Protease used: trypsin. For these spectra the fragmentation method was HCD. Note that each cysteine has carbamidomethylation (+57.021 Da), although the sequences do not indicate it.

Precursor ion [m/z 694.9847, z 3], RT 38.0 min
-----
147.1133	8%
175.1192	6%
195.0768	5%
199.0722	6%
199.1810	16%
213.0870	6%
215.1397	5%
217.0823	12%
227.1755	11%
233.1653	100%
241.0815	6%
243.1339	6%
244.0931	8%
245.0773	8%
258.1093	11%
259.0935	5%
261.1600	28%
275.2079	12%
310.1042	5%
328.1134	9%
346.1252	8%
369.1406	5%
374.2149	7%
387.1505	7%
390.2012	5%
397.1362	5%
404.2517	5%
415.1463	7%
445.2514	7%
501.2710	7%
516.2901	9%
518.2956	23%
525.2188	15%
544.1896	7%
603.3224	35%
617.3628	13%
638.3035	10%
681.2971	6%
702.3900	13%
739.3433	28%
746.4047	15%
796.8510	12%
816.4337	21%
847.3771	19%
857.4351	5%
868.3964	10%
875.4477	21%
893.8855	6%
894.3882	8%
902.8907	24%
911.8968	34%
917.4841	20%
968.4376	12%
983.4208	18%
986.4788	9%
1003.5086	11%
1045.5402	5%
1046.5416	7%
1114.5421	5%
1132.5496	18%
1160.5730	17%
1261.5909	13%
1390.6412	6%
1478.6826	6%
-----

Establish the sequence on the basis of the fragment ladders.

Precursor m/z = 694.9847, charge = 3+, neutral mass = 2081.932 Da.

y ladder from the C-terminus, baseline water + proton = 19.018:
y1 147.1133: +128.0955 = K
y2 275.2079: +128.0946 = K
y3 404.2517: +129.0438 = E
y4 518.2956: +114.0439 = N
y5 617.3628: +99.0672 = V
y6 746.4047: +129.0419 = E
y7 875.4477: +129.0430 = E
y8 1003.5086: +128.0609 = Q
y9 1132.5496: +129.0410 = E
y10 1261.5909: +129.0413 = E
y11 1390.6412: +129.0503 = E
From the final y ion to the full peptide (MH+): 692.30 = an open gap

Here is the b series, read from the N-terminus and starting from a proton (1.007):
b2 261.1600: +260.1527 = possibly F + L/I
b3 390.2012: +129.0412 = E

Given the precursor mass, the b ion at 390.2012 and the y ion at 1390.6412 break bonds that are 303.10 apart: an open gap

Putting the steps together: <gap 260.1527>E<gap 303.10>EEEQEEVNEKK. This is not a full sequence.

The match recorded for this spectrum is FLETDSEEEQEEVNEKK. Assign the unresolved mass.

The gap of 260.1527 is FL, calculated 260.152.
The gap of 303.10 is TDS, calculated 303.107.
Its calculated mass is 2081.928 Da, and the precursor gives 2081.932.

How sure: 0.99
Peaks accounted for:
y1: 147.1133
int. TD-H2O: 199.0722
int. LE-CO: 215.1397
int. TD: 217.0823
a2: 233.1653
int. EE-H2O: 241.0815
int. LE: 243.1339
int. NE: 244.0931
int. EQ: 258.1093
int. EE: 259.0935
b2: 261.1600
y2: 275.2079
int. ETD-H2O: 328.1134
int. ETD: 346.1252
int. EEQ-H2O: 369.1406
int. EEQ: 387.1505
b3: 390.2012
y3: 404.2517
y4-NH3: 501.2710
y4: 518.2956
y5: 617.3628
y12++: 739.3433
y6: 746.4047
y13++: 796.8510
y14++: 847.3771
y7-H2O: 857.4351
y7: 875.4477
y15-H2O++: 902.8907
y15++: 911.8968
y16++: 968.4376
y8-NH3: 986.4788
y8: 1003.5086
y9-H2O: 1114.5421
y9: 1132.5496
y10: 1261.5909
y11: 1390.6412